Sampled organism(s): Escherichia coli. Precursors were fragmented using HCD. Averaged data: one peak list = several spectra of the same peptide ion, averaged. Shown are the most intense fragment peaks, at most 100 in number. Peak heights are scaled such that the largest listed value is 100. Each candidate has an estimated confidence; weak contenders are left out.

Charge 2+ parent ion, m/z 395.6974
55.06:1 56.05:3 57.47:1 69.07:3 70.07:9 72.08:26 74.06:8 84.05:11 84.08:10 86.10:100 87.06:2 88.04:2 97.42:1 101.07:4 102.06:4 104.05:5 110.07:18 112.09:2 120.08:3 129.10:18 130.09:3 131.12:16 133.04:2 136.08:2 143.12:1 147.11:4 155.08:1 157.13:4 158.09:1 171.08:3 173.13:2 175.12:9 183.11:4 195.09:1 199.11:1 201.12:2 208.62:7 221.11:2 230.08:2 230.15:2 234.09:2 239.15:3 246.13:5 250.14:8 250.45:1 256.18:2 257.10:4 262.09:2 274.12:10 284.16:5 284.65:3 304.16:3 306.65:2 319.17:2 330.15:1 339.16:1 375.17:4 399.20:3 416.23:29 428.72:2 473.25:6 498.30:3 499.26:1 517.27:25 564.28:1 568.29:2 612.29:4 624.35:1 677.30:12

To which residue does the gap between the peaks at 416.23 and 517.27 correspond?
A difference of 101.04 is observed; it matches threonine (T), residue mass 101.05.

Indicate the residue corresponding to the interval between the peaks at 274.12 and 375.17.
A gap of 101.05 fits threonine (T), residue mass 101.05.

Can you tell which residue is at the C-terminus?
That is arginine (R).

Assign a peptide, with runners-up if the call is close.
IC[Carbamidomethyl]TPGSR
Confidence: 0.99
Other contenders: none in contention

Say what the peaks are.
70.07	imm(P)
74.06	imm(T)
86.10	imm(L/I)
112.09	imm(R-NH3)
133.04	imm(C(cam))
155.08	internal PG
158.09	y1-NH3
175.12	y1
199.11	internal TP
208.62	y4^2
234.09	internal C[Carbamidomethyl]T-CO
246.13	a2
250.14	y5-H2O^2
262.09	internal C[Carbamidomethyl]T
274.12	b2
319.17	y3
330.15	y6-H2O^2
339.16	y6^2
375.17	b3
399.20	y4-NH3
416.23	y4
499.26	y5-H2O
517.27	y5
677.30	y6

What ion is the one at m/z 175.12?
At m/z 175.12 the ion is y1, which denotes the last residue (R), charge 1+.

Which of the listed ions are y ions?
y1, y3, y4, y5 and y6.